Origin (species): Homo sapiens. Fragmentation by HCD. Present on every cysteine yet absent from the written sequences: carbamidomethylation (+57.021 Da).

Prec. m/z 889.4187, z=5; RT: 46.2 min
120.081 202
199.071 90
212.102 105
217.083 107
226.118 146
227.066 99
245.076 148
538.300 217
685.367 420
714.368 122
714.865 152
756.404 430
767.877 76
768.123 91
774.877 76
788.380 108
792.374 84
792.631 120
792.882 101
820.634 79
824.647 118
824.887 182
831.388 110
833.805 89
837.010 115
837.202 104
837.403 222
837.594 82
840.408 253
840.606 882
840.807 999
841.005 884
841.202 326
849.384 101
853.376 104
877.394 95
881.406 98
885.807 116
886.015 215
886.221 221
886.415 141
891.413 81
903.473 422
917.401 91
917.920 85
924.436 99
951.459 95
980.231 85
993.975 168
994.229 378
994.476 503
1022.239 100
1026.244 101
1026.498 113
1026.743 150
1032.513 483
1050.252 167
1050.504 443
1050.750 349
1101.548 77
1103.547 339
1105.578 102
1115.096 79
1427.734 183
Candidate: EDPQGDAAQKTDTSHHDQDHPTFNKITPNLAEFAFSLYR selected as M+1
Estimated probability: 75%
Runners-up: anything else (25%)
Observed mass: 4442.057 Da (M+1 peak)
Assigned peaks: 120.081 immonium F | 217.083 a_2 | 227.066 b_2-H2O | 245.076 b_2 | 538.300 y_4 | 685.367 y_5 | 714.368 y_12 2+ | 714.865 y_12 2+ M+1 | 756.404 y_6 | 840.408 y_37 5+ | 840.606 y_37 5+ M+1 | 840.807 y_37 5+ M+2 | 841.005 y_37 5+ M+3 | 885.807 parent-NH3 5+ | 886.015 parent-NH3 5+ M+1 | 886.221 parent-NH3 5+ M+2 | 886.415 parent-NH3 5+ M+3 | 903.473 y_7 | 917.401 b_17 2+ | 1032.513 y_8 | 1103.547 y_9 | 1115.096 y_19 2+ | 1427.734 y_12